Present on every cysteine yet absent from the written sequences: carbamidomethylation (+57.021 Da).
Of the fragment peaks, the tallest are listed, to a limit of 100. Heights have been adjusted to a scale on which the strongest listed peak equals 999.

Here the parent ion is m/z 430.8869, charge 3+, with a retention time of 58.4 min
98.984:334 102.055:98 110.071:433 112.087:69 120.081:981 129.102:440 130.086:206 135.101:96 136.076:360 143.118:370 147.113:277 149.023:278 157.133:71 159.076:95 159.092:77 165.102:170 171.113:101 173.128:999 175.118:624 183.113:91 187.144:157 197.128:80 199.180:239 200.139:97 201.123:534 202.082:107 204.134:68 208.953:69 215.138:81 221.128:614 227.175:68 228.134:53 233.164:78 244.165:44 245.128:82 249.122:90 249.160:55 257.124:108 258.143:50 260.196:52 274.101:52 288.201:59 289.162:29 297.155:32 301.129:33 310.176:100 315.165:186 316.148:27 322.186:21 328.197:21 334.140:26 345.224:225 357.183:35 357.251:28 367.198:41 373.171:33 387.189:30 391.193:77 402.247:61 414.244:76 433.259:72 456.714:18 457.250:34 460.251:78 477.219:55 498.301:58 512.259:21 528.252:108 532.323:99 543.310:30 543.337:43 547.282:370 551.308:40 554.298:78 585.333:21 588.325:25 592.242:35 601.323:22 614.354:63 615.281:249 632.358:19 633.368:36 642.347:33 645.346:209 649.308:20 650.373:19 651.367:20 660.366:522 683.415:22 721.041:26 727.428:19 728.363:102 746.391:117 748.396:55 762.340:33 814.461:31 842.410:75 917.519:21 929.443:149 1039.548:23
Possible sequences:
- TFLSNLSHTDR - 99%
Calculated mass: 1289.6364 Da | Share of listed intensity explained: 29% | Bond coverage: 8 of 10 | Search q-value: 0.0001 | Species: Schistosoma mansoni | Measured neutral mass: 1289.639 Da | Stretches of unproven order: T1-F2, T9-D10
Fragment ions: 120.081 -> imm(F), 175.118 -> y1, 221.128 -> a2, 110.071 -> imm(H), 615.281 -> y5, 315.165 -> internal LSN, 929.443 -> y8, 528.252 -> y4, 728.363 -> y6, 249.122 -> b2, 391.193 -> y3, 842.410 -> y7, 112.087 -> imm(R-NH3), 297.155 -> internal LSN-H2O, 456.714 -> y8-NH3²⁺

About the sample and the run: Sampled organism(s): Schistosoma mansoni. Conditions of this sample: material: male head; time: adult, 45 days after mouse infection; sex: male. The proteins had been digested by trypsin.